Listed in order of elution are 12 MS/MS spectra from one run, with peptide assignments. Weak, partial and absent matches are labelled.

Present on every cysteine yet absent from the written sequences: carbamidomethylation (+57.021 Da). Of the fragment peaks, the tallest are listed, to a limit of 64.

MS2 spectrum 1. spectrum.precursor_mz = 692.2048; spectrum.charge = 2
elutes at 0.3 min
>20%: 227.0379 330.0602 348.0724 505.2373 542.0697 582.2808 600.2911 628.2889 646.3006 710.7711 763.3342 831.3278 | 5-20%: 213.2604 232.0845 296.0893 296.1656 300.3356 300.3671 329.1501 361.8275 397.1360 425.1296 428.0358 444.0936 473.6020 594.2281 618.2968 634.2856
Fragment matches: 505.2373 (y4), 634.2856 (y5), 763.3342 (y6)
Candidates:
* (+42.01)-S(+79.97)DS(+79.97)EEESQDR - 0.90
Calculated mass: 1382.3912 Da
Error: +2.8 ppm
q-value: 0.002

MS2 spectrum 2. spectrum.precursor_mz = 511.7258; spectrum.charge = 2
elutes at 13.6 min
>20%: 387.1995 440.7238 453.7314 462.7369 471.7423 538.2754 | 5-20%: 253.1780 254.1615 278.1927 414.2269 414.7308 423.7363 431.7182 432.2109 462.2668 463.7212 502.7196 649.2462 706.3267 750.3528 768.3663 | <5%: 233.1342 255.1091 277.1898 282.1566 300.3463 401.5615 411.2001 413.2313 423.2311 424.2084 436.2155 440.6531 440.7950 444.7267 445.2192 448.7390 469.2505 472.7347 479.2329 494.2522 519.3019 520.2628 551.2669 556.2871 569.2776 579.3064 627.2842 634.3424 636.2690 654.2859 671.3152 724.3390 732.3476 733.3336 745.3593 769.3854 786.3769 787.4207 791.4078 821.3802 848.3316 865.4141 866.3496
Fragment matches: 387.1995 (y3), 866.3496 (y7), 254.1615 (b2), 469.2505 (b4), 848.3316 (b7), 671.3152 (y6-H3PO4), 768.3663 (y7-H3PO4), 538.2754 (b5-H3PO4), 750.3528 (b7-H3PO4), 462.7369 (p-H3PO4²⁺), 502.7196 (p-H2O²⁺)
Candidates:
* RPNTS(+79.97)PDR - 0.98
Calculated mass: 1021.4342 Da
Error: +2.8 ppm
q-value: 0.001

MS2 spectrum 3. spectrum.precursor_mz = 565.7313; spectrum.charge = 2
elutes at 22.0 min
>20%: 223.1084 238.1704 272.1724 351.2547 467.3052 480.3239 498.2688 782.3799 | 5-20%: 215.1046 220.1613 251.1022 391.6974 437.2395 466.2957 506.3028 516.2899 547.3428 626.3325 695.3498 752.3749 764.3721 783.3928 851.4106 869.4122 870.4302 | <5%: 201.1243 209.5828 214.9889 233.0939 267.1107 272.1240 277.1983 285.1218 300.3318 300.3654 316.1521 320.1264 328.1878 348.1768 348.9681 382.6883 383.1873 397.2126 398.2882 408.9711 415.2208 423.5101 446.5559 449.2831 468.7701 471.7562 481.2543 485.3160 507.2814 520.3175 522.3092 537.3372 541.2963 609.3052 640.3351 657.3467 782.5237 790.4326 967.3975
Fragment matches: 272.1724 (y2), 498.2688 (y4), 626.3325 (y5), 967.3975 (y8), 251.1022 (b2), 609.3052 (y5-NH3), 695.3498 (y6-H3PO4), 348.1768 (y6-H3PO4²⁺), 782.3799 (y7-H3PO4), 391.6974 (y7-H3PO4²⁺), 869.4122 (y8-H3PO4), 233.0939 (b2-H2O), 320.1264 (b3-H2O), 223.1084 (a2)
Candidates:
* YSSS(+79.97)QPEPR - 0.95
Calculated mass: 1129.4441 Da
Error: +3.5 ppm

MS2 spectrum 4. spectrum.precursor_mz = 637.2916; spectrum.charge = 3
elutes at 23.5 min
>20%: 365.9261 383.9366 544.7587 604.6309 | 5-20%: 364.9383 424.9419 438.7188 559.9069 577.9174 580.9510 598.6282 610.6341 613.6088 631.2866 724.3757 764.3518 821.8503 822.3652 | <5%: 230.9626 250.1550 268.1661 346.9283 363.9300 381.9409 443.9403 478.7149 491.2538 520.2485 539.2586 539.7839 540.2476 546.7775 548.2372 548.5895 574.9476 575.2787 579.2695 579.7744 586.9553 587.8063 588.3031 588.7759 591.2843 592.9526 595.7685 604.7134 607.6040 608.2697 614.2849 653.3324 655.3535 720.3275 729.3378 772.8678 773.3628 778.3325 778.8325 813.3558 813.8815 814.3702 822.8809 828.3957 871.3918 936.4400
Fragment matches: 520.2485 (y6), 591.2843 (y7), 720.3275 (y8), 438.7188 (y9²⁺), 544.7587 (y11²⁺), 778.3325 (y15²⁺), 821.8503 (y16²⁺), 548.2372 (y16³⁺), 871.3918 (y17²⁺), 613.6088 (y18³⁺), 268.1661 (b3), 655.3535 (b7), 595.7685 (b11²⁺), 579.2695 (y12-H3PO4²⁺), 772.8678 (y16-H3PO4²⁺), 250.1550 (b3-H2O), 724.3757 (b8-H3PO4), 546.7775 (b11-H3PO4²⁺), 604.6309 (p-H3PO4³⁺), 631.2866 (p-H2O³⁺), 579.7744 (y12-H3PO4²⁺ M+1), 773.3628 (y16-H3PO4²⁺ M+1), 778.8325 (y15²⁺ M+1)
Candidates:
* APVSGSRS(+79.97)PDREASGSGGR - 0.99
Calculated mass: 1908.8439 Da
Error: +4.7 ppm
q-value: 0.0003

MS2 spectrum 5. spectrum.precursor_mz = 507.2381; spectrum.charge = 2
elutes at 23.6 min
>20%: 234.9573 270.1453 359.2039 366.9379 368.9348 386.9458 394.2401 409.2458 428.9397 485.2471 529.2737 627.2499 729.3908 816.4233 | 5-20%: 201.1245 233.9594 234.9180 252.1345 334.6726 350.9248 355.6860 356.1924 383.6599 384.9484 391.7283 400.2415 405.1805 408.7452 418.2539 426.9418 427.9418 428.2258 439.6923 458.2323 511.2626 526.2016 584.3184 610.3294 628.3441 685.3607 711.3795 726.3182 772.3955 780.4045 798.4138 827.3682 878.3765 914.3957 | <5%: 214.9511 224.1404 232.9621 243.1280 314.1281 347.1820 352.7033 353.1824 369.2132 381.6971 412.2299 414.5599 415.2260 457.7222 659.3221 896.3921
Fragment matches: 359.2039 (y3), 526.2016 (y4), 627.2499 (y5), 314.1281 (y5²⁺), 726.3182 (y6), 827.3682 (y7), 914.3957 (y8), 428.2258 (y4-H3PO4), 529.2737 (y5-H3PO4), 628.3441 (y6-H3PO4), 729.3908 (y7-H3PO4), 405.1805 (y7-H2O²⁺), 816.4233 (y8-H3PO4), 896.3921 (y8-H2O), 270.1453 (b3-H2O), 369.2132 (b4-H2O)
Candidates:
* VSTVTS(+79.97)PSR - 0.99
Calculated mass: 1012.4590 Da
Error: +2.6 ppm
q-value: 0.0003

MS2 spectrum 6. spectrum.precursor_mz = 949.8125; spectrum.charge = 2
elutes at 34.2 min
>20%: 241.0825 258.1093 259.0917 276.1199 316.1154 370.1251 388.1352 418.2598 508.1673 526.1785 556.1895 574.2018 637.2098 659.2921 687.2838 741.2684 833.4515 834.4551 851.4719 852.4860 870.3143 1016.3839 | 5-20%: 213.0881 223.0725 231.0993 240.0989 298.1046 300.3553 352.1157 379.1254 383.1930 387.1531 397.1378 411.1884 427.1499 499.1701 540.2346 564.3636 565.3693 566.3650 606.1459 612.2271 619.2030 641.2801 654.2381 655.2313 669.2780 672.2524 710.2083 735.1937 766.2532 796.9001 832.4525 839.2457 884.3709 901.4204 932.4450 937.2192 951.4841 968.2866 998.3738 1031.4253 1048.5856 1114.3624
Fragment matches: 276.1199 (y2), 259.0917 (b2), 388.1352 (b3), 574.2018 (b5), 687.2838 (b6), 1031.4253 (b9), 258.1093 (y2-H2O), 387.1531 (y3-H2O), 1114.3624 (y9-H3PO4), 241.0825 (b2-H2O), 370.1251 (b3-H2O), 499.1701 (b4-H2O), 556.1895 (b5-H2O), 669.2780 (b6-H2O), 884.3709 (b8-H2O), 231.0993 (a2), 659.2921 (a6), 298.1046 (EEG-H2O internal), 316.1154 (EEG internal)
Candidates:
* EEEEGISQES(+79.97)S(+79.97)EEEQ - 0.90
Calculated mass: 1897.6027 Da
Error: +4.1 ppm
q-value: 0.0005

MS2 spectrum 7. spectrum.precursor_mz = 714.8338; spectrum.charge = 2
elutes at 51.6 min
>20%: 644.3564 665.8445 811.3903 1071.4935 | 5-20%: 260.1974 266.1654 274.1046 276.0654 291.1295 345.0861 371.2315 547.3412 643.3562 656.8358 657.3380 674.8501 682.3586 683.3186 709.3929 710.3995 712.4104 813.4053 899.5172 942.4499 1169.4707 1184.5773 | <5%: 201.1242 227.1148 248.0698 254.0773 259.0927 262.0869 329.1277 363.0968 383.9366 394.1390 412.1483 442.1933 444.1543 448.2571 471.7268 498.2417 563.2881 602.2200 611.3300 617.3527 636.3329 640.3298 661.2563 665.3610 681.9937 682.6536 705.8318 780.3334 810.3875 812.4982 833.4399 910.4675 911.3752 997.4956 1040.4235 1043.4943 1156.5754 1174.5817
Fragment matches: 260.1974 (y2), 833.4399 (y7), 780.3334 (b7), 911.3752 (b8), 1040.4235 (b9), 1169.4707 (b10), 371.2315 (y3-H2O), 227.1148 (b2-NH3), 498.2417 (b5-H3PO4), 611.3300 (b6-H3PO4), 682.3586 (b7-H3PO4), 813.4053 (b8-H3PO4), 942.4499 (b9-H3PO4), 471.7268 (b9-H3PO4²⁺), 1071.4935 (b10-H3PO4), 1184.5773 (b11-H3PO4), 665.8445 (p-H3PO4²⁺), 705.8318 (p-H2O²⁺), 259.0927 (EE internal)
Candidates:
* SRQGS(+79.97)LAMEELK - 0.85
* S(+79.97)RQGSLAMEELK - 0.15
Calculated mass: 1427.6480 Da
Error: +3.5 ppm
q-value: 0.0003

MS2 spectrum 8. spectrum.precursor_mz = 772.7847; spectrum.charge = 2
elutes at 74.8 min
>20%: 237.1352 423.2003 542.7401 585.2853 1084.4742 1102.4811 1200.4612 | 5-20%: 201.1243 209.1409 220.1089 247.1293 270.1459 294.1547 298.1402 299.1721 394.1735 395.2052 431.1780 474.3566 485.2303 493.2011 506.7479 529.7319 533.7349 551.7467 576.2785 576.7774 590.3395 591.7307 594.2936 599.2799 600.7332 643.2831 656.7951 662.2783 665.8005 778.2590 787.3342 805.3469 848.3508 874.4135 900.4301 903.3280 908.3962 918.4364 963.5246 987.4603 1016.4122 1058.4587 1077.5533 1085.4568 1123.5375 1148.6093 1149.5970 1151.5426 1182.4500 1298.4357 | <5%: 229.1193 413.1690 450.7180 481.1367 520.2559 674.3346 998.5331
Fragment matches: 247.1293 (y2), 237.1352 (b2), 294.1547 (b3), 423.2003 (b4), 520.2559 (b5), 903.3280 (b8), 1016.4122 (b9), 1298.4357 (b11), 229.1193 (y2-H2O), 431.1780 (y4-H3PO4), 805.3469 (b8-H3PO4), 918.4364 (b9-H3PO4), 1200.4612 (b11-H3PO4), 600.7332 (b11-H3PO4²⁺), 209.1409 (a2), 395.2052 (a4), 481.1367 (PTS(+79.97)D internal)
Candidates:
* VHGEPTS(+79.97)DLS(+79.97)DID - 0.50
* VHGEPT(+79.97)SDLS(+79.97)DID - 0.45

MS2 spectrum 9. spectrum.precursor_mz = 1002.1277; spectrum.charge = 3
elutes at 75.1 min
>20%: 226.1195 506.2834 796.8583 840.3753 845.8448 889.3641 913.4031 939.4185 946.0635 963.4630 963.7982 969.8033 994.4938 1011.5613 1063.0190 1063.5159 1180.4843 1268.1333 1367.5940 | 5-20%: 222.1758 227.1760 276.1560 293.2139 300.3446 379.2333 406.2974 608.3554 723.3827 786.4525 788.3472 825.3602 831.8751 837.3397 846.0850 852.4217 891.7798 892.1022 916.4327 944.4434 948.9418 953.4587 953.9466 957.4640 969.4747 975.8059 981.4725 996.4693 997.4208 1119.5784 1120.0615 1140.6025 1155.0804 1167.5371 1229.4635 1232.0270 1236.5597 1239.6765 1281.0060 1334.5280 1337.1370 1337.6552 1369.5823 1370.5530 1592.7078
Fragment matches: 786.4525 (y7), 1011.5613 (y9), 506.2834 (y9²⁺), 1140.6025 (y10), 1239.6765 (y11), 916.4327 (y16²⁺), 994.4938 (y17²⁺), 1063.0190 (y18²⁺), 1119.5784 (y19²⁺), 1155.0804 (y20²⁺), 1268.1333 (y22²⁺), 997.4208 (b18²⁺), 1337.6552 (y12-NH3), 969.4747 (p-H3PO4³⁺), 996.4693 (p-NH3³⁺), 969.8033 (p-H3PO4³⁺ M+1), 1063.5159 (y18²⁺ M+1)
Candidates:
* TGGSS(+79.97)PEALHRPYGCDVEPQALNEAIR - 0.50
* T(+79.97)GGSSPEALHRPYGCDVEPQALNEAIR - 0.25
* TGGS(+79.97)SPEALHRPYGCDVEPQALNEAIR - 0.10

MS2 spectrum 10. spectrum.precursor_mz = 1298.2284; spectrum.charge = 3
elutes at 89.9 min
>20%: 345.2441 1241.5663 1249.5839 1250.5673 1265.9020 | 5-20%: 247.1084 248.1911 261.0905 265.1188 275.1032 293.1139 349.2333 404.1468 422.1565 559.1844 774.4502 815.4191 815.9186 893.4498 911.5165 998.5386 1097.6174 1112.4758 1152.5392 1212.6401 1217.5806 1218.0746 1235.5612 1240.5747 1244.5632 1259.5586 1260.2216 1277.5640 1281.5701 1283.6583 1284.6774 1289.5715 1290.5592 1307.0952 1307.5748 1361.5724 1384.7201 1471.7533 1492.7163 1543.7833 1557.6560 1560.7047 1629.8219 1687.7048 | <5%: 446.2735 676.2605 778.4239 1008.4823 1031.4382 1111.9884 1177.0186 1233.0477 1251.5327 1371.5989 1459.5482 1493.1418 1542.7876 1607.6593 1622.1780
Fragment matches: 446.2735 (y4), 774.4502 (y7), 911.5165 (y8), 998.5386 (y9), 1097.6174 (y10), 1212.6401 (y11), 1283.6583 (y12), 1384.7201 (y13), 1471.7533 (y14), 1542.7876 (y15), 1629.8219 (y16), 815.4191 (y16²⁺), 1217.5806 (y23²⁺), 1459.5482 (b13), 676.2605 (b6-H3PO4), 1031.4382 (b10-H3PO4), 1361.5724 (b13-H3PO4), 815.9186 (y16²⁺ M+1), 1218.0746 (y23²⁺ M+1), 1543.7833 (y15 M+1)
Candidates:
* KS(+79.97)M(+15.99)SEDGGLQESNPCADDFVSASTADVSHTNLGTIR - 0.45
* KSM(+15.99)S(+79.97)EDGGLQESNPCADDFVSASTADVSHTNLGTIR - 0.40

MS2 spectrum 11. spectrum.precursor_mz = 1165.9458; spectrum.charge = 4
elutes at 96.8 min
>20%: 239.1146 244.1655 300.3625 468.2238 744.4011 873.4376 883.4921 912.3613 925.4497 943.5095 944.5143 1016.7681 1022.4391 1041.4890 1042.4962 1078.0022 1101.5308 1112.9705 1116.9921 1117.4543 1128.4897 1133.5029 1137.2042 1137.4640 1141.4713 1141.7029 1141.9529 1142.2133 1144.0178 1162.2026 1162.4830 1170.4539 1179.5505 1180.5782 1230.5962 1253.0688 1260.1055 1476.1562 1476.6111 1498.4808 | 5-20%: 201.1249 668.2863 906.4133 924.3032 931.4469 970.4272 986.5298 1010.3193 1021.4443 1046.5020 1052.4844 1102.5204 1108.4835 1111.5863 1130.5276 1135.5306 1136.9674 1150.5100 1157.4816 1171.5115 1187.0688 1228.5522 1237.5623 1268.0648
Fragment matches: 244.1655 (y2), 744.4011 (y6), 873.4376 (y7), 986.5298 (y8), 1230.5962 (y10), 1016.7681 (y25³⁺), 239.1146 (b2), 468.2238 (b4), 1010.3193 (b8), 1498.4808 (b12), 1144.0178 (y19-H3PO4²⁺), 1179.5505 (y20-H3PO4²⁺), 1253.0688 (y21-H3PO4²⁺), 668.2863 (b6-H3PO4), 912.3613 (b8-H3PO4), 1170.4539 (b10-H3PO4), 924.3032 (b16-H3PO4²⁺), 1141.4713 (p-H3PO4⁴⁺)
Candidates:
* HTTQMS(+79.97)DEEEDDDGCDLFADS(+79.97)EKEEEDIEDIEENTRPK - 0.85
Calculated mass: 4659.7463 Da
Error: +1.7 ppm
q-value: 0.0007

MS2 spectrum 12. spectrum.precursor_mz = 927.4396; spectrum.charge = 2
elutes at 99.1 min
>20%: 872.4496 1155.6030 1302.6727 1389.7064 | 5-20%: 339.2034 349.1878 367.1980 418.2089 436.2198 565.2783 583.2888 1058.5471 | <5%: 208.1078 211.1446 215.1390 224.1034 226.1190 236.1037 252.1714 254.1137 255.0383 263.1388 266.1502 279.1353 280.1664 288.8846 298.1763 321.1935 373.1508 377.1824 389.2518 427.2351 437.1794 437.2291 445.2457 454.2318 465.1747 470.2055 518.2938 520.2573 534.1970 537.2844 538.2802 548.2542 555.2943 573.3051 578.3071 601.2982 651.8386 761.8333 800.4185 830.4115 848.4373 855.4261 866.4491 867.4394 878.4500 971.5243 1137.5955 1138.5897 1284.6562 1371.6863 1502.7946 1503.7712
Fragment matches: 389.2518 (y3), 518.2938 (y4), 872.4496 (y7), 971.5243 (y8), 1058.5471 (y9), 1155.6030 (y10), 578.3071 (y10²⁺), 1302.6727 (y11), 651.8386 (y11²⁺), 1389.7064 (y12), 1502.7946 (y13), 800.4185 (y14²⁺), 255.0383 (b2), 465.1747 (b4), 855.4261 (y7-NH3), 1137.5955 (y10-H2O), 1284.6562 (y11-H2O), 1371.6863 (y12-H2O), 254.1137 (b3-H3PO4), 367.1980 (b4-H3PO4), 454.2318 (b5-H3PO4), 534.1970 (b5-H2O), 601.2982 (b6-H3PO4), 437.1794 (a4), 878.4500 (p-H3PO4²⁺), 211.1446 (PL internal), 215.1390 (TL internal), 226.1190 (PQ internal), 280.1664 (PLS-H2O internal), 298.1763 (PLS internal), 445.2457 (PLSF internal), 1138.5897 (y10-H2O M+1)
Candidates:
* SS(+79.97)PLSFPSVPQEETLR - 0.80
* S(+79.97)SPLSFPSVPQEETLR - 0.20

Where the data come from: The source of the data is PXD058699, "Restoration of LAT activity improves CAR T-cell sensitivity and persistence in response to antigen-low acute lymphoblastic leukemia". Origin (species): Homo sapiens. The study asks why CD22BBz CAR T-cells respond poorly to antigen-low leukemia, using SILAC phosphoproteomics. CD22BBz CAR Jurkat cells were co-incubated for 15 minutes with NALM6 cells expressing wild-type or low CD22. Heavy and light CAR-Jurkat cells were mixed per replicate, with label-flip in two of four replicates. Recorded for this sample: strain: Jurkat (CD22BBz CAR clone) co-incubated with NALM6; material: cells; time: 15 min co-incubation; extract: phosphopeptides (TiO2 and Fe-NTA enrichment); fraction: high pH fraction 11. Proteolysis was carried out with trypsin. The instrument was Q Exactive HF-X, and the fragmentation method was HCD.